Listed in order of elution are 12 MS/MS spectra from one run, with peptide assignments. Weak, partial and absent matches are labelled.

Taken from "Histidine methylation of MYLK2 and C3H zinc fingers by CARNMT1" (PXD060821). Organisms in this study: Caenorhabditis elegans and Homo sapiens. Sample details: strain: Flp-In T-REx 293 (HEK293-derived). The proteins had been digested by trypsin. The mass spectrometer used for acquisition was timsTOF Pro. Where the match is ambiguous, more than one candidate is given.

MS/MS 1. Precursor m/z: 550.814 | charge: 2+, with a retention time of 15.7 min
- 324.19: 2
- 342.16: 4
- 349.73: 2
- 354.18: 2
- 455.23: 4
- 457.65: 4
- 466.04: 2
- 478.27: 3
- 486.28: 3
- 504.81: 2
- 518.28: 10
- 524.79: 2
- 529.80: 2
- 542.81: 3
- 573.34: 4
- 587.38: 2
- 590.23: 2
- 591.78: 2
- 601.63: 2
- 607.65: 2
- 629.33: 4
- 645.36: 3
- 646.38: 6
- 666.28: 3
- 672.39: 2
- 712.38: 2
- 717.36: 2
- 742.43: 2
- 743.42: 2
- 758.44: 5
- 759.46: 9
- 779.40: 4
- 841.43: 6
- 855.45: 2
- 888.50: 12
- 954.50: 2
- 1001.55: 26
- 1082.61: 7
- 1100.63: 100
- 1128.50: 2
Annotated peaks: none made
Best hit: unassigned

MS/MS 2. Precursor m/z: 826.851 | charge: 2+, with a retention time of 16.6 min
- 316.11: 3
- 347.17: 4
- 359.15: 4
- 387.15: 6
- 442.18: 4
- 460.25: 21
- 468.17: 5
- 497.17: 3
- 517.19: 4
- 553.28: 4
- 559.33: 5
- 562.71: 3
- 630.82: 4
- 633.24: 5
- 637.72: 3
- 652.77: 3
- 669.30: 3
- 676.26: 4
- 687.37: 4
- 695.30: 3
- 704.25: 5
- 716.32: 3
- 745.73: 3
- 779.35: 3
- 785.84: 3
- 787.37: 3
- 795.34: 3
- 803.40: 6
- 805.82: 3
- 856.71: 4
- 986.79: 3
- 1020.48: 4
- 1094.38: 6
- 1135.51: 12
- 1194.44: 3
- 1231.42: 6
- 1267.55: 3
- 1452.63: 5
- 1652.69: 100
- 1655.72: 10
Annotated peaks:
- y3 +DGR, 347.17
- y4 +L, 460.25
- y5 +V, 559.33
- y7 +GA, 687.37
- y10 +AM(ox)D, 1020.48
- y11 +D, 1135.51
- y13(2+) +AM, 669.30
- y14 +D, 1452.63
- b3 +AED, 316.11
- b4 +A, 387.15
- b7 +MDA, 704.25
- b11, 1094.38
- a7, 676.26
- parent, 1652.69
Best hit: AEDAMDAM(ox)DGAVLDGR (99%)
Modifications: oxidation on M8

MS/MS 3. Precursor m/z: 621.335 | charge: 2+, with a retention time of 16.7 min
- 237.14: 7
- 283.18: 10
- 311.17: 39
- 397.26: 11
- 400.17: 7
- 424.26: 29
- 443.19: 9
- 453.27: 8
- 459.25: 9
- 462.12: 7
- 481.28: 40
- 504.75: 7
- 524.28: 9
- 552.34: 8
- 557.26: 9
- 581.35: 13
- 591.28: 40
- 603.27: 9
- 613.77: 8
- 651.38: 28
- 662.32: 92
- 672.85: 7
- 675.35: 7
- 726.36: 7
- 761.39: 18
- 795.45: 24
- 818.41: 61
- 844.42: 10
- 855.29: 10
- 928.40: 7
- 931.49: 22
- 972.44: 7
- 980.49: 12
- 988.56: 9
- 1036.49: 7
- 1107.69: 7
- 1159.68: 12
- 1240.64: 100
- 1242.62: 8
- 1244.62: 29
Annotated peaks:
- y6, 591.28
- y7 +A, 662.32
- y8 +V, 761.39
- y9 +G, 818.41
- y10 +L, 931.49
- b4, 311.17
- b5 +L, 424.26
- b6 +G, 481.28
- b8 +VA, 651.38
Best hit: (+26)-LGGGLGVAGGNSTR (40%); else none of these (60%)

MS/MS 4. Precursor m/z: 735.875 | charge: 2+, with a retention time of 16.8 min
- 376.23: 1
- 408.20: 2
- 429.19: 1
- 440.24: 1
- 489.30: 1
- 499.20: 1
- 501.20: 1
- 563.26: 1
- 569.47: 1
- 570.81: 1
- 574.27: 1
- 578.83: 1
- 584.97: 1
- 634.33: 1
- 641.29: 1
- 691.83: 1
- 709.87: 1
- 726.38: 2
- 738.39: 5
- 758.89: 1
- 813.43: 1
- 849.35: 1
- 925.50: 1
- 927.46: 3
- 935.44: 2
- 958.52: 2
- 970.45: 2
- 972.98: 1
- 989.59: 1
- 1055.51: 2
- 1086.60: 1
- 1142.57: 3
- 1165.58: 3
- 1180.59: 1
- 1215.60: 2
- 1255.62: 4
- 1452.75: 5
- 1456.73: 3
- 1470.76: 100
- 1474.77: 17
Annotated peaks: none made
Best hit: unidentified

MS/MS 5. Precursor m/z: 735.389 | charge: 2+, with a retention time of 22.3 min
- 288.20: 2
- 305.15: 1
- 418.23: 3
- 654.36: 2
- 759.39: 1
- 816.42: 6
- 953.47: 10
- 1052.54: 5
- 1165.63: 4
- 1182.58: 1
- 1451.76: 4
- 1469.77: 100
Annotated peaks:
- y2 +LR, 288.20
- y6, 759.39
- y7 +G, 816.42
- y8 +H, 953.47
- y9 +V, 1052.54
- y10 +I, 1165.63
- b2 +(ac)-VY, 305.15
- b3 +I, 418.23
- b5 +VH, 654.36
- b10, 1182.58
- parent, 1469.77
Best hit: (ac)-VYIVHGVQEDLR (85%); else none of these (15%)
Modifications: acetylation on the N-terminus

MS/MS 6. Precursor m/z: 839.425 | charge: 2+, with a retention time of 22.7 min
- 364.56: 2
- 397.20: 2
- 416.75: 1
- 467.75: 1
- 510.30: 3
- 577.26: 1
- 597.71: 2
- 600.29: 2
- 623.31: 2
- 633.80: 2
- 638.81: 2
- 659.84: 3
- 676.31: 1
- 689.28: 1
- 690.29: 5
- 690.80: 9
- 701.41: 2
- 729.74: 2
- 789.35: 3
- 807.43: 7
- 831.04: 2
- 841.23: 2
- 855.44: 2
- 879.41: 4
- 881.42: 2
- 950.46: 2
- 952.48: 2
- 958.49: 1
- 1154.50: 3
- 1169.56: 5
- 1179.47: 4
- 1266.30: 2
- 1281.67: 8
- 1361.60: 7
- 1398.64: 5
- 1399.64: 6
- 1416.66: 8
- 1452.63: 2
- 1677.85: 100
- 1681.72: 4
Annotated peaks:
- y9, 950.46
- y12 +IFA, 1281.67
- b4, 397.20
- b5 +I, 510.30
- parent-64(2+), 807.43
- parent, 1677.85
Best hit: PEGLIFAAGVNSEM(ox)VK (35%); else none of these (65%)

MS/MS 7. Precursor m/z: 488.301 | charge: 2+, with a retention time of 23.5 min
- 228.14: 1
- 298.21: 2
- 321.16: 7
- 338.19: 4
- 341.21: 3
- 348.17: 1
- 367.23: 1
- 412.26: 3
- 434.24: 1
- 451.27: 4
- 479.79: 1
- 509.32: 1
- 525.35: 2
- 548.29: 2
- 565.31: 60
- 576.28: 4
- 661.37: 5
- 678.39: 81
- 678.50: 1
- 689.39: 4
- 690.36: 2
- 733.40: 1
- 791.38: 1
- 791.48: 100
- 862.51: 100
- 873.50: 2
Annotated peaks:
- y2 +YR, 338.19
- y3 +I, 451.27
- y4 +N, 565.31
- y5 +L, 678.39
- y6 +L, 791.48
- y7 +A, 862.51
- b3 +IAL, 298.21
- y3-17, 434.24
- y4-17, 548.29
- y5-17, 661.37
- parent-17(2+), 479.79
- int(ALLN), 412.26
Best hit: IALLNIYR (99%)
Modifications: none

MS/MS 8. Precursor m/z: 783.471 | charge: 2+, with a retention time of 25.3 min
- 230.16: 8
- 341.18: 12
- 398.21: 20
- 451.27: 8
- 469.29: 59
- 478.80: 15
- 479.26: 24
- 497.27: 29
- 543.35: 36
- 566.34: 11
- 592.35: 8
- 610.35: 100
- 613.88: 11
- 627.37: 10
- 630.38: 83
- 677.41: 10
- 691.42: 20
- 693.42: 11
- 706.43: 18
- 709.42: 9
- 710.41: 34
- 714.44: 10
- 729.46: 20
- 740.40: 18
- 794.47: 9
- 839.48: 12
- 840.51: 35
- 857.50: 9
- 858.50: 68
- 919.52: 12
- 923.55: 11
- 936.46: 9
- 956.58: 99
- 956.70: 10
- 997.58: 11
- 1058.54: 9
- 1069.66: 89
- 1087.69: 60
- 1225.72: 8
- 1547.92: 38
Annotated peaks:
- y5, 543.35
- y6 +S, 630.38
- y7 +V, 729.46
- y8 +Q, 857.50
- y9 +V, 956.58
- y10 +L, 1069.66
- y13(2+) +QGV, 677.41
- b3 +(ac)-LGQ, 341.18
- b4 +G, 398.21
- b5 +V, 497.27
- b6 +L, 610.35
- b7 +V, 709.42
- y8-18, 839.48
- b5-18, 479.26
- b6-18, 592.35
- b7-18, 691.42
- b9-17, 919.52
Best hit: (ac)-LGQGVLVQVSPSLVK (35%); else none of these (65%)

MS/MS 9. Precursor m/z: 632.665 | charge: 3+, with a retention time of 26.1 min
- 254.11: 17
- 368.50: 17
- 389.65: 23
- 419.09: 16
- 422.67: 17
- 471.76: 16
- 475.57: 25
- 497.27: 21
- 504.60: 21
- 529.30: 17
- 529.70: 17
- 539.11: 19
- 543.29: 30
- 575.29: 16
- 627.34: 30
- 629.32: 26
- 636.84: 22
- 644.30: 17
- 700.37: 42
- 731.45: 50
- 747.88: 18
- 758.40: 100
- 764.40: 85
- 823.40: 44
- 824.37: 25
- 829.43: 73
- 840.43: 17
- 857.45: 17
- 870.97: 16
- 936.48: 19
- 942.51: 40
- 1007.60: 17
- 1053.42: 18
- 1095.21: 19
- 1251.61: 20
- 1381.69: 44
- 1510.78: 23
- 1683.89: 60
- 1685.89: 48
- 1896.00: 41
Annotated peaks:
- y6, 758.40
- y7 +A, 829.43
- y8 +L, 942.51
- y8(2+), 471.76
- y12(2+), 700.37
- y13(2+) +Q, 764.40
- y15 +GV, 1683.89
- y16(2+) +G, 870.97
- b5, 497.27
- y11-18(2+), 627.34
- y13-17, 1510.78
- b8-18, 823.40
- b8-17, 824.37
- b9-18, 936.48
- parent, 1896.00
Best hit: (ac)-IGGVQQDTILAEGLHFR (30%); else none of these (70%)

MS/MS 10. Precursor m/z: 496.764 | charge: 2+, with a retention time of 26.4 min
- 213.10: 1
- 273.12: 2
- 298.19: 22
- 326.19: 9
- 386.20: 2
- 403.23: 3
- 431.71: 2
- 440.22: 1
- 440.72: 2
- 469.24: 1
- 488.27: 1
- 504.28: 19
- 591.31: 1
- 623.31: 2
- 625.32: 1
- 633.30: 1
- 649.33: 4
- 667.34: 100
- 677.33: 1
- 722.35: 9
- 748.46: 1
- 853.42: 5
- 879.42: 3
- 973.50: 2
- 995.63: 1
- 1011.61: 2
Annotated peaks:
- y3 +LDR, 403.23
- y4 +T, 504.28
- y5 +Y, 667.34
- y6 +W, 853.42
- b2 +(+26)-LW, 326.19
- y2-17, 273.12
- y3-17, 386.20
- y5-18, 649.33
- a2, 298.19
Best hit: (+26)-LWYTLDR (85%); else none of these (15%)
Modifications: an acetaldehyde adduct on the N-terminus

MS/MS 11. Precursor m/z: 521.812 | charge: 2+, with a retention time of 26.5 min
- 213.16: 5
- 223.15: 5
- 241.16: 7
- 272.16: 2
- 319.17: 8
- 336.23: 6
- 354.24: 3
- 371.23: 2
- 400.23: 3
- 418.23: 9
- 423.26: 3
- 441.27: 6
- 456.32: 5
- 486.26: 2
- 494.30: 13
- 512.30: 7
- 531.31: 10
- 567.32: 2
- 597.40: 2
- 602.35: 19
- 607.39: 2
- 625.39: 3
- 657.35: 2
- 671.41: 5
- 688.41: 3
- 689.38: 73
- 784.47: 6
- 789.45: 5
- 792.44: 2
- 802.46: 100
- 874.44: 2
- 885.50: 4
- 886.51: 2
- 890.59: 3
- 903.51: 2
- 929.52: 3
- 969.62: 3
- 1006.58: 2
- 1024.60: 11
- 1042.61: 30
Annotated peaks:
- y3 +DGK, 319.17
- y4 +V, 418.23
- y5 +L, 531.31
- y6 +A, 602.35
- y7 +S, 689.38
- y8 +L, 802.46
- y9 +T, 903.51
- b2 +(+26)-LT, 241.16
- b3 +L, 354.24
- b4 +S, 441.27
- b5 +A, 512.30
- b6 +L, 625.39
- y4-18, 400.23
- y8-18, 784.47
- y9-18, 885.50
- b2-18, 223.15
- b3-18, 336.23
- b4-18, 423.26
- b5-18, 494.30
- b6-18, 607.39
- a2, 213.16
- a6, 597.40
- parent, 1042.61
- int(LSA), 272.16
Best hit: (+26)-LTLSALVDGK (85%); else none of these (15%)
Modifications: an acetaldehyde adduct on the N-terminus

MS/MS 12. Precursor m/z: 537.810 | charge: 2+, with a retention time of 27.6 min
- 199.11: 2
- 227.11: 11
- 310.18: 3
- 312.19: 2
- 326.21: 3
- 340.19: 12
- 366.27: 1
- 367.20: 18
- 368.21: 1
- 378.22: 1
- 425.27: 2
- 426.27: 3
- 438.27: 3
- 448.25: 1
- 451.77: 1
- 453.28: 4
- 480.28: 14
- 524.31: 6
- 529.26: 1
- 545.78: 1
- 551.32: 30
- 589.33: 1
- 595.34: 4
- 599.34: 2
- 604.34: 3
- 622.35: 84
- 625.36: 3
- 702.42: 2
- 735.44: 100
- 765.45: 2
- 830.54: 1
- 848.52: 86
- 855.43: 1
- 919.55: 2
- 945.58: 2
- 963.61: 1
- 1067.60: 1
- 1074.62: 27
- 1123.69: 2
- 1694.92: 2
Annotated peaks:
- y2 +YK, 310.18
- y3 +G, 367.20
- y4 +L, 480.28
- y5 +A, 551.32
- y6 +A, 622.35
- y7 +L, 735.44
- y8 +L, 848.52
- y9 +A, 919.55
- b2 +(+26)-EA, 227.11
- b3 +L, 340.19
- b5 +LA, 524.31
- b6 +A, 595.34
- b8 +LG, 765.45
- y9-17(2+), 451.77
- a3, 312.19
- parent, 1074.62
Best hit: (+26)-EALLAALGYK (90%)
Modifications: an acetaldehyde adduct on the N-terminus